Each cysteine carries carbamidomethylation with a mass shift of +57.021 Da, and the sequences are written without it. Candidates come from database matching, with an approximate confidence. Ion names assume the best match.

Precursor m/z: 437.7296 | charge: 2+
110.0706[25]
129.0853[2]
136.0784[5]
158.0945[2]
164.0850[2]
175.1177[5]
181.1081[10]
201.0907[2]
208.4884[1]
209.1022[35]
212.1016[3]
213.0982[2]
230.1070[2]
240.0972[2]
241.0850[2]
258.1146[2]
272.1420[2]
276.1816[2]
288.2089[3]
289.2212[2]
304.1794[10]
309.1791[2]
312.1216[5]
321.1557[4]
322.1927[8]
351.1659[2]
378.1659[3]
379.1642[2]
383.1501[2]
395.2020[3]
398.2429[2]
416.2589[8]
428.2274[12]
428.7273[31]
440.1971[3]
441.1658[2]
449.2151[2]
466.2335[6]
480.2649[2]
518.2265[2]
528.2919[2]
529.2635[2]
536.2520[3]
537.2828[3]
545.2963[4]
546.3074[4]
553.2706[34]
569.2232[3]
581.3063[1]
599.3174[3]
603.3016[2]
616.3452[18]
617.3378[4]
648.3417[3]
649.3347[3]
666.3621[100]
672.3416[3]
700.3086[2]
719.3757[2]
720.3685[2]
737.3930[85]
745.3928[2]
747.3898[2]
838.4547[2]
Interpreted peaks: 175.1177 = y1, 395.2020 = y3, 466.2335 = y4, 553.2706 = y5, 666.3621 = y6, 737.3930 = y7, 209.1022 = b2, 322.1927 = b3, 480.2649 = b5, 537.2828 = b6, 158.0945 = y1-NH3, 321.1557 = y2-NH3, 449.2151 = y4-NH3, 536.2520 = y5-NH3, 648.3417 = y6-H2O, 649.3347 = y6-NH3, 719.3757 = y7-H2O, 720.3685 = y7-NH3, 304.1794 = b3-H2O, 181.1081 = a2, 428.7273 = p-H2O++, 110.0706 = imm. H, 136.0784 = imm. Y
Suggested sequence: HALSAGYR - secure, 99%
Molecular formula: C38H59N13O11 | Calculated mass: 873.4457 Da | Precursor mass error: -1.2 ppm | Explained intensity: 75% | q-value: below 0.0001 | Precursor neutral mass: 873.445 Da | Residues whose order the peaks leave open: none

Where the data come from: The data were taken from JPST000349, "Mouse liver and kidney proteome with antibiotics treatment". The origin of the sample is Mus musculus. For digestion, trypsin was used. Measurements were performed with TripleTOF 5600 as the instrument.